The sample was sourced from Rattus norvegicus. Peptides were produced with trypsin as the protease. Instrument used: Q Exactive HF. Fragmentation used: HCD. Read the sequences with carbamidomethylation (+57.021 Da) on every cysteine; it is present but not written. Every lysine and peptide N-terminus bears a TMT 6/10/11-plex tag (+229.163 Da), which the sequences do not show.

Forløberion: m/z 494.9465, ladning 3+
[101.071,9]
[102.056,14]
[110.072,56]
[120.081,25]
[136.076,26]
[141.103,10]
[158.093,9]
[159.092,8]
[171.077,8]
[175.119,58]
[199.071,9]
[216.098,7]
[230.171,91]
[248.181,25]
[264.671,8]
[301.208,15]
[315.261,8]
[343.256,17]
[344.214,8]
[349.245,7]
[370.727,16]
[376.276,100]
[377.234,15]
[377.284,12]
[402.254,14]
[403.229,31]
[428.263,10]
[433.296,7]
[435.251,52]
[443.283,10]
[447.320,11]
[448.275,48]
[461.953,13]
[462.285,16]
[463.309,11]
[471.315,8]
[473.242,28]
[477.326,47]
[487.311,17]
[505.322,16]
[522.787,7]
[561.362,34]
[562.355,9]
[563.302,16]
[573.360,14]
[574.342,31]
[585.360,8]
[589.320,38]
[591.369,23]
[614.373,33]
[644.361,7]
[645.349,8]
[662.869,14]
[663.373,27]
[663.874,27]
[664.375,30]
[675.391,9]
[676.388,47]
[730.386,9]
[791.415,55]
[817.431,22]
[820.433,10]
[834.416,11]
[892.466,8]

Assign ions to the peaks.
376.276	y1
477.326	y2
591.369	y3
301.208	b1
448.275	b2
561.362	b3
676.388	b4
791.415	b5
892.466	b6
573.360	y3-H2O
574.342	y3-NH3
675.391	y4-NH3
120.081	imm. F
230.171	whole tag

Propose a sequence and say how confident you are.
AFLDDTNTK
Match confidence: 99%

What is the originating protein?
Dedicator of cytokinesis protein 9 (Dock9, Q63603), residues 567 to 575.

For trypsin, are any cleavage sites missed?
None present.